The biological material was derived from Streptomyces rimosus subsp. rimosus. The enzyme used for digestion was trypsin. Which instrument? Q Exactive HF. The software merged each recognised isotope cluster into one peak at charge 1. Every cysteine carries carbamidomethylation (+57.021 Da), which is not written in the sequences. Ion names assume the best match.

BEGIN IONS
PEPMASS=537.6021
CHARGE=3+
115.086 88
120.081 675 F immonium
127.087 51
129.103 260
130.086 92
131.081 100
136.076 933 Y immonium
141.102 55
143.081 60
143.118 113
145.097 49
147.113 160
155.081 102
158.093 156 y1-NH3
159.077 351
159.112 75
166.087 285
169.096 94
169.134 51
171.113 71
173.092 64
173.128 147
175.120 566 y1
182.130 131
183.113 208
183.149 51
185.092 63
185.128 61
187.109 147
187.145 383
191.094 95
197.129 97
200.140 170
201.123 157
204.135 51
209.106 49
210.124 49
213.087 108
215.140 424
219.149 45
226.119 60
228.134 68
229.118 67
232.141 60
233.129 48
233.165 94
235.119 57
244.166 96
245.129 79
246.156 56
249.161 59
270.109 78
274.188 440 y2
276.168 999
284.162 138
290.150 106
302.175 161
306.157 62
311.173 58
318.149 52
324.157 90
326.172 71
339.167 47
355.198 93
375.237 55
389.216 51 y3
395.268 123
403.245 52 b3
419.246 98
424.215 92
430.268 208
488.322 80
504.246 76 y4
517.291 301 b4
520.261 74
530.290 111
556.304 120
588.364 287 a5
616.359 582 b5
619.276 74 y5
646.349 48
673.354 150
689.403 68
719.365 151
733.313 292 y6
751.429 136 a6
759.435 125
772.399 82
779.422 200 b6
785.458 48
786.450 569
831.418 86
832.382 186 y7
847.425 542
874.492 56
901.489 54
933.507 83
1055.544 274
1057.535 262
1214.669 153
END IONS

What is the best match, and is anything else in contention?
RFVNVYVNDDDVR
Estimated confidence: 99%
Other candidates: none in contention

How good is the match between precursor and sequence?
Computed m/z 537.6022, giving -0.2 ppm error.

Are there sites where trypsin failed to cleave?
Missed cleavages: 1; C-terminal to R1.

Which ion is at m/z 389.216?
At m/z 389.216 the ion is y3, which denotes the last 3 residues (DVR), charge 1+.

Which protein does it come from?
Sulfur carrier protein CysO (cysO1, A0ABY3Z2F5), residues 55 to 67.